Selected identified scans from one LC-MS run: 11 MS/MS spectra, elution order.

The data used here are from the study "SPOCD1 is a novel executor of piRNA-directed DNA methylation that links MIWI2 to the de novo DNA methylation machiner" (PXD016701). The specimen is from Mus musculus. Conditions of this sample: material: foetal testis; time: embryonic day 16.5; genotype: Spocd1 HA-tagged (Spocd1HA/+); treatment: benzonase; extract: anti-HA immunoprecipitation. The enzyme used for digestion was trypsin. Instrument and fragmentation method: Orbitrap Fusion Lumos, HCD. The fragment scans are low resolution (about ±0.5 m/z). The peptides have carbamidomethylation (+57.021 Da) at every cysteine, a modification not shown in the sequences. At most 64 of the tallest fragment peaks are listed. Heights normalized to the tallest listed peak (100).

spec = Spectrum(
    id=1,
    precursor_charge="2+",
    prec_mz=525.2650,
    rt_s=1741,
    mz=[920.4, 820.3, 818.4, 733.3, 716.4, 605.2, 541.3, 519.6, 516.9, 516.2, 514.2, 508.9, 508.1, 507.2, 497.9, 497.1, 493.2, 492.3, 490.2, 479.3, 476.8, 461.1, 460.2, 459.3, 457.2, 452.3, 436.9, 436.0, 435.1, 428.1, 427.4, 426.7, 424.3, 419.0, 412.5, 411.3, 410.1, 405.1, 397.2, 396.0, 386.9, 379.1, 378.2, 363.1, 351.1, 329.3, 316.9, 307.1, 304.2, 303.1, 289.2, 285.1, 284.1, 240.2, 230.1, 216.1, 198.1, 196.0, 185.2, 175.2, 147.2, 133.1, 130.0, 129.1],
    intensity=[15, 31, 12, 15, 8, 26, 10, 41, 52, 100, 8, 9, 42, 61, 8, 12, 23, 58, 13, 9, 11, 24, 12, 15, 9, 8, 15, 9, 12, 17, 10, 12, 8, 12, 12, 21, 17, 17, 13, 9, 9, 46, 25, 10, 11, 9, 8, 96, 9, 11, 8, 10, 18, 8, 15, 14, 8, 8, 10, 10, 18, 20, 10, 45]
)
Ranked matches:
  QTSQISGSNK, probability 0.99
Formula: C41H72N14O18; Protein's organism: Mus musculus; Order taken from the database: G7-K10
Assigned peaks:
| m/z | ion |
|---|---|
| 129.1 | y1-H2O |
| 230.1 | b2 |
| 303.1 | y6^2 |
| 405.1 | y4 |
| 428.1 | b4-NH3 |
| 461.1 | y9^2 |
| 492.3 | y5 |
| 493.2 | y5 13C |
| 516.2 | parent-H2O^2 |
| 605.2 | y6 |
| 733.3 | y7 |
| 820.3 | y8 |

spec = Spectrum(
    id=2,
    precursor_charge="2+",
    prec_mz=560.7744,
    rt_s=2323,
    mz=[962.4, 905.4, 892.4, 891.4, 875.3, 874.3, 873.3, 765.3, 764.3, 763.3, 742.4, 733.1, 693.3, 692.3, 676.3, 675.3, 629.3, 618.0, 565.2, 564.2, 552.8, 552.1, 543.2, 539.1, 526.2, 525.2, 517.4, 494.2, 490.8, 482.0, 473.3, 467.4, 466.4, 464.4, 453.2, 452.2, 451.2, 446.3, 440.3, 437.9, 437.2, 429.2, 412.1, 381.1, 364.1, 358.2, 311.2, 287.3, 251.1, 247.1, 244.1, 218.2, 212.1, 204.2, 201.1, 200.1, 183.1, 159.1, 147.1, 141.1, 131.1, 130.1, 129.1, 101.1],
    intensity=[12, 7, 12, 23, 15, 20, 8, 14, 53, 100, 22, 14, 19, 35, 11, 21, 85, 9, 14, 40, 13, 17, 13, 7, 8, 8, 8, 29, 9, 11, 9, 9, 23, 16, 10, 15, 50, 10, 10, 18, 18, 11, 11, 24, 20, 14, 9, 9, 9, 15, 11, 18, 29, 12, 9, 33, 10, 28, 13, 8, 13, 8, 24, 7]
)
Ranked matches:
  ASAQAQLSCGK, probability 0.99
Formula: C44H77N15O17S; Protein's organism: Mus musculus; Order taken from the database: none
Assigned peaks:
| m/z | ion |
|---|---|
| 129.1 | y1-H2O |
| 131.1 | a2 |
| 141.1 | b2-H2O |
| 147.1 | y1 |
| 159.1 | b2 |
| 204.2 | y2 |
| 212.1 | b3-H2O |
| 358.2 | b4 |
| 364.1 | y3 |
| 412.1 | b5-NH3 |
| 429.2 | b5 |
| 446.3 | y8^2 |
| 451.2 | y4 |
| 452.2 | y4 13C |
| 482.0 | y9^2 |
| 525.2 | y10^2 |
| 539.1 | b6-H2O |
| 564.2 | y5 |
| 565.2 | y5 13C |
| 675.3 | y6-NH3 |
| 676.3 | y6-NH3 13C |
| 692.3 | y6 |
| 693.3 | y6 13C |
| 763.3 | y7 |
| 764.3 | y7 13C |
| 891.4 | y8 |
| 892.4 | y8 13C |
| 962.4 | y9 |

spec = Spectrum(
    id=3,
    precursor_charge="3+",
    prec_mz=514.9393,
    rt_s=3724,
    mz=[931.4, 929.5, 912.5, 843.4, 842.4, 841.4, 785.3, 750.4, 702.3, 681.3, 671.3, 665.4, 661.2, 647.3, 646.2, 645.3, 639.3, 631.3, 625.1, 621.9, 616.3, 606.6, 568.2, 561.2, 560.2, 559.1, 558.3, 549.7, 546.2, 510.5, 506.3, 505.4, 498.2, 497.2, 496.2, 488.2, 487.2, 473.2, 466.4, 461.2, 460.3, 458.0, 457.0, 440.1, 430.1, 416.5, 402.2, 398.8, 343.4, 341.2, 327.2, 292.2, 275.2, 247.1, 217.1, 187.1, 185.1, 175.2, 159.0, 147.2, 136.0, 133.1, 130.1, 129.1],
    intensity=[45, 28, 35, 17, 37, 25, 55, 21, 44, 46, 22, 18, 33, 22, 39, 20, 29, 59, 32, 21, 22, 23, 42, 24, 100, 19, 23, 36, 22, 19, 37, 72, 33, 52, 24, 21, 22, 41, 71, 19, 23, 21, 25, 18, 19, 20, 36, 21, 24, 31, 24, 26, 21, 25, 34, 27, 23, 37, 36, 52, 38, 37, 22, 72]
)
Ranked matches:
  KPVNELCAASALNR, probability 0.99
Formula: C64H111N21O21S; Protein's organism: Mus musculus; Order taken from the database: K1-E5, L12-N13
Assigned peaks:
| m/z | ion |
|---|---|
| 175.2 | y1 |
| 341.2 | b6^2 |
| 402.2 | y3 |
| 457.0 | b8^2 |
| 473.2 | y4 |
| 560.2 | y5 |
| 561.2 | y5 13C |
| 568.2 | b5 |
| 631.3 | y6 |
| 681.3 | b6 |
| 702.3 | y7 |
| 841.4 | b7 |
| 912.5 | b8 |

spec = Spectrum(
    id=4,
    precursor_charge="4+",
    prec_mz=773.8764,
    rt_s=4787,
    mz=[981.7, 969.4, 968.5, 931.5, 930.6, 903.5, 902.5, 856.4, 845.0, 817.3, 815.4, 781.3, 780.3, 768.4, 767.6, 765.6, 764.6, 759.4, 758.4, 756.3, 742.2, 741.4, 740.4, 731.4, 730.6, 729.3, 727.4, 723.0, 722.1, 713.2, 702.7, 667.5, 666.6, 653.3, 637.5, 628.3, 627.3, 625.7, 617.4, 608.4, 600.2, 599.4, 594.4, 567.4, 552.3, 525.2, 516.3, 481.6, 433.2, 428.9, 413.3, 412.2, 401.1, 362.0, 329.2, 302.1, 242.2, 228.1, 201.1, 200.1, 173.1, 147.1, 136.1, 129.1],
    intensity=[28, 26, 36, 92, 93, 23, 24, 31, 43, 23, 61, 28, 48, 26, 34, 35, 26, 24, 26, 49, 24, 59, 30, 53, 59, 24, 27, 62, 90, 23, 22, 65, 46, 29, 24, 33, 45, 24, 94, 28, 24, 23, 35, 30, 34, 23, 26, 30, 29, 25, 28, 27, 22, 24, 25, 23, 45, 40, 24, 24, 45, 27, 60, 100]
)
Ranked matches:
  LKSPVQSIDYTGDEVQVTTTDGMGHSAQK, probability 0.98
Formula: C130H210N36O49S; Protein's organism: Mus musculus; Order taken from the database: L1-K2, P4-V5, I8-D9, T11-G12, V15-V17, T20-D21, G24-H25, S26-Q28
Assigned peaks:
| m/z | ion |
|---|---|
| 136.1 | Imm-Y |
| 147.1 | y1 |
| 242.2 | b2 |
| 329.2 | b3 |
| 433.2 | y4 |
| 516.3 | y10^2 |
| 525.2 | b5 |
| 627.3 | y6 |
| 653.3 | b6 |
| 740.4 | b7 |
| 758.4 | y7 |
| 767.6 | b14^2 |
| 780.3 | y15^2 |
| 815.4 | y8 |
| 845.0 | y16^2 |
| 902.5 | y17^2 |
| 930.6 | b17^2 |
| 968.5 | b9 |
| 969.4 | b9 13C |
| 981.7 | y19^2 |

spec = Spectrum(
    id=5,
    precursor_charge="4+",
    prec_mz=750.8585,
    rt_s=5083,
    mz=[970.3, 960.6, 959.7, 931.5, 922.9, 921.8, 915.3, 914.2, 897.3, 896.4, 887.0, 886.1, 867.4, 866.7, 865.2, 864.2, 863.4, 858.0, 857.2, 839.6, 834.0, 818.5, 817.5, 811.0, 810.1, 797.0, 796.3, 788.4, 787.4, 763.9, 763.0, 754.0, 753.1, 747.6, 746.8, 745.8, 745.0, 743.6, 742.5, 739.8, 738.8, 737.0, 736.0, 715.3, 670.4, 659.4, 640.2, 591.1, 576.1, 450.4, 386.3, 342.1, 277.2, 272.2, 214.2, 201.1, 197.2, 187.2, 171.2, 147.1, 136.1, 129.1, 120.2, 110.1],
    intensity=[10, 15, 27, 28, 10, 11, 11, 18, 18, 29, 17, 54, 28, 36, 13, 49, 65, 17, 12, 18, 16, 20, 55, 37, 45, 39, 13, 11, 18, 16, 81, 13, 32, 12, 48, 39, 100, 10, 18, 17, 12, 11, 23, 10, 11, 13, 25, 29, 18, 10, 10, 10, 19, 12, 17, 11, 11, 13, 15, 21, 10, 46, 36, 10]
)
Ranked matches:
  KSVVAETPSAIFHYSENFRDETGACGK, probability 0.99
Formula: C130H198N36O44S; Protein's organism: Mus musculus; Order taken from the database: K1-V3, E6-T7, P8-S9, S15-G26
Assigned peaks:
| m/z | ion |
|---|---|
| 110.1 | Imm-H |
| 120.2 | Imm-F |
| 129.1 | y1-H2O |
| 136.1 | Imm-Y |
| 147.1 | y1 |
| 187.2 | y2-NH3 |
| 450.4 | b9^2 |
| 591.1 | y15^3 |
| 640.2 | y16^3 |
| 715.3 | b7 |
| 736.0 | y13^2 |
| 763.0 | y20^3 |
| 817.5 | y14^2 |
| 839.6 | y22^3 |
| 863.4 | y23^3 |
| 886.1 | y15^2 |
| 896.4 | y24^3 |
| 959.7 | y16^2 |
| 970.3 | b10 |

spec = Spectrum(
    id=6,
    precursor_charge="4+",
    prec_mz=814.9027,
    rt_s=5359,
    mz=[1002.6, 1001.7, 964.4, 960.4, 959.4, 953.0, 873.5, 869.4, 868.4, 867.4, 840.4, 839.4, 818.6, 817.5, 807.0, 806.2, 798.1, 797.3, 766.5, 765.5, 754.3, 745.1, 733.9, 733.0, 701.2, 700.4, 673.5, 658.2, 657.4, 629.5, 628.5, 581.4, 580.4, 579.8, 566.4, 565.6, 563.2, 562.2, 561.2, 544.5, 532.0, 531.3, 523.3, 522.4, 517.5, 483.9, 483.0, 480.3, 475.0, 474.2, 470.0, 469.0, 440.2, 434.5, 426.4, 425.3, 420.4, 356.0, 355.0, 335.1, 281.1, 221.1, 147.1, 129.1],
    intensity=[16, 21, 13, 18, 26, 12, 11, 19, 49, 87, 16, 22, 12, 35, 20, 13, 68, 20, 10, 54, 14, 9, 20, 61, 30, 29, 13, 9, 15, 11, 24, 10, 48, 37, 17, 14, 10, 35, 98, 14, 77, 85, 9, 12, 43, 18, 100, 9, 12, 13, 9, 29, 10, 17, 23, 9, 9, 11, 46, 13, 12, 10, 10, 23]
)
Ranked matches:
  GSIQDRPLPPPPPCLPGYGGLKPEGDPECR, probability 0.99
Formula: C142H222N40O44S2; Protein's organism: Mus musculus; Order taken from the database: G1-R6, C14-K22, P23-D26, P27-E28, C29-R30
Assigned peaks:
| m/z | ion |
|---|---|
| 281.1 | y4^2 |
| 335.1 | y2 |
| 434.5 | b8^2 |
| 480.3 | y8^2 |
| 483.0 | b9^2 |
| 531.3 | b10^2 |
| 561.2 | y4 |
| 562.2 | y4 13C |
| 579.8 | b11^2 |
| 628.5 | b12^2 |
| 657.4 | b6 |
| 733.0 | y20^3 or y6 |
| 754.3 | b7 |
| 867.4 | b8 |
| 868.4 | b8 13C |
| 953.0 | y17^2 |
| 959.4 | y8 |
| 960.4 | y8 13C |
| 964.4 | b9 |
| 1001.7 | y18^2 |

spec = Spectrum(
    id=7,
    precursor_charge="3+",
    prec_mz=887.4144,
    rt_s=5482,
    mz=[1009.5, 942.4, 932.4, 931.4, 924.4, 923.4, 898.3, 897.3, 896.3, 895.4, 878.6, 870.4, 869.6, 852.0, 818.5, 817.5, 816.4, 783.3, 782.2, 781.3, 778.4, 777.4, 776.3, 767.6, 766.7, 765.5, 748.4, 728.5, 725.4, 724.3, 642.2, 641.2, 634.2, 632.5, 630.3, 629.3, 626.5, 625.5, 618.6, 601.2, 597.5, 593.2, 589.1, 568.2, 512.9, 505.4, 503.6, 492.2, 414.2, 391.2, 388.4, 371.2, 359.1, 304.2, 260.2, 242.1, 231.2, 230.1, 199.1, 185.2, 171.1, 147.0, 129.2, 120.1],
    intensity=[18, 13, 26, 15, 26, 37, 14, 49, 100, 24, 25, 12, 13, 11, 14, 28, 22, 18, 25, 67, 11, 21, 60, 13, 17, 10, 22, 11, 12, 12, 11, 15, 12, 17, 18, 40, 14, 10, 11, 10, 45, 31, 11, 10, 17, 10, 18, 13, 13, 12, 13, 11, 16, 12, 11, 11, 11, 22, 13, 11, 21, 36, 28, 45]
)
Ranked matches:
  RSVASQFFTQEEGPSIDGMTTSER, probability 0.99
Formula: C111H174N32O42S; Protein's organism: Mus musculus; Order taken from the database: R1-A4, S5-Q6, Q10-E11, E12-G13, P14-S15, E23-R24
Assigned peaks:
| m/z | ion |
|---|---|
| 120.1 | Imm-F |
| 304.2 | y2 |
| 391.2 | y3 |
| 414.2 | b4 |
| 492.2 | y4 |
| 505.4 | y9^2 |
| 512.9 | b9^2 |
| 593.2 | y5 |
| 597.5 | y11^2 |
| 601.2 | a6 |
| 629.3 | b6 |
| 630.3 | b6 13C |
| 641.2 | b11^2 |
| 724.3 | y6 |
| 776.3 | b7 |
| 777.4 | b7 13C |
| 781.3 | y7 |
| 782.2 | y7 13C |
| 817.5 | b15-H2O^2 |
| 869.6 | y16^2 |
| 895.4 | a8 |
| 896.3 | y8 |
| 897.3 | y8 13C |
| 923.4 | b8 |
| 924.4 | b8 13C |
| 931.4 | b17-H2O^2 |
| 1009.5 | y9 |

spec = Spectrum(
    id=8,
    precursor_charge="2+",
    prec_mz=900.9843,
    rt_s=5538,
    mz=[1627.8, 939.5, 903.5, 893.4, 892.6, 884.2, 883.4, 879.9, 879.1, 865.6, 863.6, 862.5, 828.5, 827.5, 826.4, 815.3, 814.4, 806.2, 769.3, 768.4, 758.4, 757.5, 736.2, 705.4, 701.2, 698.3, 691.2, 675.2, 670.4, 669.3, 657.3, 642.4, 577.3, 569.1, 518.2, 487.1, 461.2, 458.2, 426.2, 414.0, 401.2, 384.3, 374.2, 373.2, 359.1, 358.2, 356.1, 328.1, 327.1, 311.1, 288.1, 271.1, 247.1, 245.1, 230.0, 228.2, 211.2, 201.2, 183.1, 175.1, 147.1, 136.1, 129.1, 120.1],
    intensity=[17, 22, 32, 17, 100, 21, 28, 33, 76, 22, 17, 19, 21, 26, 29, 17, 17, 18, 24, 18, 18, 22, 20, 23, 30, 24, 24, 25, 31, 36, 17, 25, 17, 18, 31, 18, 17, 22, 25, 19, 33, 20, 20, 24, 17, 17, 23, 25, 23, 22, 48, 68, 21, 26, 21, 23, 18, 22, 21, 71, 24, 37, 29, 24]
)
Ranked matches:
  MRIPSQLLNTELTER, probability 0.90
Formula: C76H133N23O25S; Protein's organism: Mus musculus; Order taken from the database: M1-R2, P4-L7, N9-E11, L12-E14
Assigned peaks:
| m/z | ion |
|---|---|
| 175.1 | y1 |
| 271.1 | b2-NH3 |
| 288.1 | b2 |
| 373.2 | a3 |
| 401.2 | b3 |
| 518.2 | y4 |
| 642.4 | b11^2 |
| 701.2 | y12^2 |
| 757.5 | y13^2 |
| 826.4 | b7 |
| 862.5 | y7 |
| 939.5 | b8 |

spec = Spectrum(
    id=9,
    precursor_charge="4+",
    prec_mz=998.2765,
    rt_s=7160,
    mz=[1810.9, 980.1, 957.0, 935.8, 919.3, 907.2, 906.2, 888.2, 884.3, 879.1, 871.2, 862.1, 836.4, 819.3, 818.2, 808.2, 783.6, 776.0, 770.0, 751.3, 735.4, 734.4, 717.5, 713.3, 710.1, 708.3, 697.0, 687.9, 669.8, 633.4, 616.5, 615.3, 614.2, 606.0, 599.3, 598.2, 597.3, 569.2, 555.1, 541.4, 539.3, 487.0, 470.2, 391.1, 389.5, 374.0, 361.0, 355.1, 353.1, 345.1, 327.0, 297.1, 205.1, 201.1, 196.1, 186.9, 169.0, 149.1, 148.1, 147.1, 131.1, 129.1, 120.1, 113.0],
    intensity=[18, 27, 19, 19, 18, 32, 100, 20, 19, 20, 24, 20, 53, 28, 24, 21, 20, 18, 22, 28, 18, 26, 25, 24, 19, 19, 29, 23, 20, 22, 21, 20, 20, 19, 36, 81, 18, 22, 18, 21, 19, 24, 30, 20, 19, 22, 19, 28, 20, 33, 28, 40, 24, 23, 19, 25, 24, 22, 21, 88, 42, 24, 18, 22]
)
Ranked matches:
  VSASPPPVTASTPAQFTSVSPAVPEFLKTPLTADQPPTR, probability 0.90
Formula: C180H285N45O57; Protein's organism: Mus musculus; Order taken from the database: V1-S4, P5-T9, A10-F16, T17-S20, P21-V23, P24-A33, P36-R39
Assigned peaks:
| m/z | ion |
|---|---|
| 120.1 | Imm-F |
| 169.0 | b2-H2O |
| 186.9 | b2 or y3^2 |
| 327.0 | b4-H2O |
| 345.1 | b4 |
| 355.1 | y3-H2O |
| 470.2 | y4 |
| 598.2 | y5 |
| 599.3 | y5 13C |
| 713.3 | y6 |
| 770.0 | b16^2 |
| 818.2 | y23^3 or b9-H2O |
| 836.4 | b9 |
| 906.2 | y16^2 |
| 957.0 | b20^2 |
| 1810.9 | y16 |

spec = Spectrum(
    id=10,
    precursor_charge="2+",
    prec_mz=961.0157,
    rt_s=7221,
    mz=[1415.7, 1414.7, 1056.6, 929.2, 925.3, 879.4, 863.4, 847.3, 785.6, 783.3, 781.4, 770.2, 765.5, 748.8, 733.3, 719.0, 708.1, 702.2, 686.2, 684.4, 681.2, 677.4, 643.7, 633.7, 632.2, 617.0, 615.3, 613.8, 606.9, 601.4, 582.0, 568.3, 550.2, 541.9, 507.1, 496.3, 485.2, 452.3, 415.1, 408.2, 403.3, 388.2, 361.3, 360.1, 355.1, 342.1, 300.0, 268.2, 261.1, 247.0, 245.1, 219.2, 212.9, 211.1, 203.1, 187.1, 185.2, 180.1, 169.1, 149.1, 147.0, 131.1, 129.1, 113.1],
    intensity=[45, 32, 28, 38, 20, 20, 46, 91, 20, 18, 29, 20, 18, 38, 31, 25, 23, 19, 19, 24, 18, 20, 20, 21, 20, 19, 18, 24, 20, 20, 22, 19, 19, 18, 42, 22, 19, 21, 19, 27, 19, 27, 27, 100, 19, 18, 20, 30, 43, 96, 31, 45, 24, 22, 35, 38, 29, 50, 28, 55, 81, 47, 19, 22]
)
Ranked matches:
  FVLM[Oxidation]PSSSPLLTFRPVN, probability 0.90
Formula: C89H141N21O24S; Protein's organism: Mus musculus; Order taken from the database: F1-V2, P5-S8, P9-L11, R14-N17
Assigned peaks:
| m/z | ion |
|---|---|
| 219.2 | a2 |
| 247.0 | b2 |
| 342.1 | b3-H2O |
| 360.1 | b3 |
| 361.3 | b3 13C |
| 485.2 | y4 |
| 507.1 | b4 |
| 606.9 | y11-H2O^2 |
| 615.3 | y5-NH3 |
| 632.2 | y5 |
| 708.1 | y13^2 |
| 733.3 | y6 |
| 781.4 | y14^2 |
| 847.3 | b8-H2O |
| 1056.6 | y9 |
| 1414.7 | y13 |

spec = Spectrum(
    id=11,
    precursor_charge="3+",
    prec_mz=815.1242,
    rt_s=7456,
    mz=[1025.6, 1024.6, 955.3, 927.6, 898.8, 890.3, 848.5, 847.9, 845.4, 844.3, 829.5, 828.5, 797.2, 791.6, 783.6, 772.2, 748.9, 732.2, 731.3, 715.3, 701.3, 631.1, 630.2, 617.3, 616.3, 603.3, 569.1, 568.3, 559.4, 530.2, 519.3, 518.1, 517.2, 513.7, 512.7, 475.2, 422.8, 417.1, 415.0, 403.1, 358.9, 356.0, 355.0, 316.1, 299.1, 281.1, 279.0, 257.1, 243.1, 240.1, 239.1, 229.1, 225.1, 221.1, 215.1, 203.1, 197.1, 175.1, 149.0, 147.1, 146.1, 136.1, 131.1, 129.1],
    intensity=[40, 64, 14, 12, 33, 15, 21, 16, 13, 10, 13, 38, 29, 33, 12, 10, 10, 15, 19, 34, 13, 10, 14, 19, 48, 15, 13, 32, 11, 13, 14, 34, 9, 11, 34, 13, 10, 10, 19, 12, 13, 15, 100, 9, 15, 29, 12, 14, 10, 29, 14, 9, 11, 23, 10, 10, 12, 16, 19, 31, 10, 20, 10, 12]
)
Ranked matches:
  QQYDITLSDLNQPVLVSLLKR, probability 0.99
Formula: C109H183N29O34; Protein's organism: Mus musculus; Order taken from the database: Y3-D4, S8-Q12, S17-K20
Assigned peaks:
| m/z | ion |
|---|---|
| 136.1 | Imm-Y |
| 175.1 | y1 |
| 229.1 | a2 |
| 239.1 | b2-H2O |
| 257.1 | b2 |
| 403.1 | b3-NH3 |
| 512.7 | y9^2 |
| 517.2 | b4-H2O |
| 518.1 | b4-NH3 |
| 519.3 | b4-NH3 13C |
| 616.3 | y5 |
| 617.3 | y5 13C |
| 701.3 | b12-H2O^2 |
| 715.3 | y6 |
| 791.6 | y14^2 |
| 828.5 | y7 |
| 829.5 | y7 13C |
| 844.3 | b7-H2O |
| 847.9 | y15^2 |
| 898.8 | y16^2 |
| 927.6 | y8 |
| 955.3 | y17^2 |
| 1024.6 | y9 |
| 1025.6 | y9 13C |